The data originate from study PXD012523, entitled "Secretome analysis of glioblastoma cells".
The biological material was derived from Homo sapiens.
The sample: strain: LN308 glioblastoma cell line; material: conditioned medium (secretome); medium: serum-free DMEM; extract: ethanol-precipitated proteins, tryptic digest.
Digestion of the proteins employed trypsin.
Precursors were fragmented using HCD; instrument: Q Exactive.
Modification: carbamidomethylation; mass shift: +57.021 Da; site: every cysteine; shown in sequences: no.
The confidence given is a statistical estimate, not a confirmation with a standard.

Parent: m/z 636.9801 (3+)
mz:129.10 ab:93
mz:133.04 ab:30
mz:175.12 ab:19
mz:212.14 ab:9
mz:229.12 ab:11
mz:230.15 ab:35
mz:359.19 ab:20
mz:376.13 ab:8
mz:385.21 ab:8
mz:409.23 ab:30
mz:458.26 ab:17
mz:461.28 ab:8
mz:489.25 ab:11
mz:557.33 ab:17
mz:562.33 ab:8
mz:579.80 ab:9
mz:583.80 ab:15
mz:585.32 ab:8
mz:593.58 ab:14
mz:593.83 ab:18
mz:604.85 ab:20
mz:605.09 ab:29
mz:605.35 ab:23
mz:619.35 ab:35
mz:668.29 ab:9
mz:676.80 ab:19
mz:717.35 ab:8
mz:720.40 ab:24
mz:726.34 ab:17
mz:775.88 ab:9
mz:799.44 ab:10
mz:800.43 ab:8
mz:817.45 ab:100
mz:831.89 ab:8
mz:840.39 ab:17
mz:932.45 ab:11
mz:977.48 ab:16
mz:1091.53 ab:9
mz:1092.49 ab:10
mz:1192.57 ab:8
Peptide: TKEVVCTNCPTGTTGKR
P(correct): 0.99
Other candidates: -
Formula: C76H133N25O28S2
Precursor mass error: -0.5 ppm
Matched intensity: 68%
Backbone bonds with an ion: 13 of 16
Protein: Laminin subunit gamma-1 (LAMC1, P11047)
Organism: Homo sapiens
Order taken from the database: T1-K2, T14-K16
Fragment assignments: 175.12 = y_1, 461.28 = y_4, 562.33 = y_5, 619.35 = y_6, 720.40 = y_7, 817.45 = y_8, 409.23 = y_8^2, 977.48 = y_9, 489.25 = y_9^2, 1091.53 = y_10, 1192.57 = y_11, 676.80 = y_12^2, 726.34 = y_13^2, 775.88 = y_14^2, 840.39 = y_15^2, 230.15 = b_2, 359.19 = b_3, 458.26 = b_4, 557.33 = b_5, 717.35 = b_6, 932.45 = b_8, 799.44 = y_8-18, 800.43 = y_8-17, 668.29 = y_12-17^2, 831.89 = y_15-17^2, 212.14 = b_2-18, 229.12 = int. EV, 376.13 = int. CTN, 133.04 = imm C(cam)